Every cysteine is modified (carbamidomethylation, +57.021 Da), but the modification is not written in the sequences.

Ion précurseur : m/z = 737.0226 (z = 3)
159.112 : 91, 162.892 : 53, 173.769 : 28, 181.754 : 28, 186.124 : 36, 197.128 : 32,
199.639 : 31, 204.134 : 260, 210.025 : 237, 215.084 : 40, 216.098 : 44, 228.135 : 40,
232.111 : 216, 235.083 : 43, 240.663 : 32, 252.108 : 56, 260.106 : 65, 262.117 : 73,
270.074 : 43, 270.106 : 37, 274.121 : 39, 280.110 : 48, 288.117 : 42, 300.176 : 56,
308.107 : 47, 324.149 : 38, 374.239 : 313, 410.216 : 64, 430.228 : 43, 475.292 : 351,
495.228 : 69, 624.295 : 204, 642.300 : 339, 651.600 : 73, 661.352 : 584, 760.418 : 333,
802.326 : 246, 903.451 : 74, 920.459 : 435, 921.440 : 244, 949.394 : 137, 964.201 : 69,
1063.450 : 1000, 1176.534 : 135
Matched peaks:
- y3++, 159.112
- y2-H2O+, 186.124
- y2+, 204.134
- int. NI, 228.135
- int. CV-CO, 232.111
- int. NH, 252.108
- int. CV, 260.106
- int. FN, 262.117
- int. LC, 274.121
- int. FC-CO, 280.110
- int. GET, 288.117
- int. FC, 308.107
- y4+, 374.239
- y5+, 475.292
- b5+, 495.228
- b6-H2O+, 624.295
- b6+, 642.300
- y7+, 661.352
- y8+, 760.418
- b7+, 802.326
- y9+, 920.459
- b8+, 949.394
- b9+, 1063.450
- b10+, 1176.534
Peptide: SVNHGFCFNILCVGETGLGK (almost certain)
Matched intensity: 80%

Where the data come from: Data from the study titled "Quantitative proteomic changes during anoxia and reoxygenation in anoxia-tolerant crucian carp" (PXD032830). The sample: organism: Carassius carassius. The protease used was trypsin. Mass spectrometer: Q Exactive.